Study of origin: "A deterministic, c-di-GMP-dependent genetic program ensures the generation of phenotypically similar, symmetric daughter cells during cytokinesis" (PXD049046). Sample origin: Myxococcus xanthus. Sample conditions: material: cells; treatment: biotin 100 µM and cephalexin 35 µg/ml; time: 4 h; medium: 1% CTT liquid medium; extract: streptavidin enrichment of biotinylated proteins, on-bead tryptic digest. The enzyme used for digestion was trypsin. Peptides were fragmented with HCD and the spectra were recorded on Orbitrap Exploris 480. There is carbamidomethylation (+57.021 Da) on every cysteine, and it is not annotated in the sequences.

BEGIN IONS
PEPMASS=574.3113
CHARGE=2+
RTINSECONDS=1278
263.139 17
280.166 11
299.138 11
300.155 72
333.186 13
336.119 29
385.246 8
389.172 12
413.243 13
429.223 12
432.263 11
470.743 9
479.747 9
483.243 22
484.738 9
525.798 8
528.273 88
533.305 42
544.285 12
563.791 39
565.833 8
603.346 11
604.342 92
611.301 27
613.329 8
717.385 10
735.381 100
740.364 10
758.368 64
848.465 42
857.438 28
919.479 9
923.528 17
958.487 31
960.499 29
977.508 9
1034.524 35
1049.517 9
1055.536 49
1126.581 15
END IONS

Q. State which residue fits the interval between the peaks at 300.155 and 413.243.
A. Peak-to-peak difference 113.088; matches leucine or isoleucine (L/I), residue mass 113.084.

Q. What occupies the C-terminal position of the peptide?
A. R, that is, arginine.

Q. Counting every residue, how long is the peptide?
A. Length: 11 residues.

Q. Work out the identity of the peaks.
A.
| m/z | ion |
|---|---|
| 333.186 | y3 |
| 533.305 | y5 |
| 604.342 | y6 |
| 735.381 | y7 |
| 848.465 | y8 |
| 977.508 | y9 |
| 1034.524 | y10 |
| 300.155 | b3 |
| 413.243 | b4 |
| 544.285 | b5 |
| 385.246 | a4 |

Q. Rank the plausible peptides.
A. LGELMATVSAR (high, 99%)
Probable second peptide in the scan: DGYYVAPTVFQGHNR/3 at m/z 575.28, with b3 336.119, y4 483.243, y5 611.301, y6 758.368, y7 857.438, y8 958.487, y9 1055.536, y10 1126.581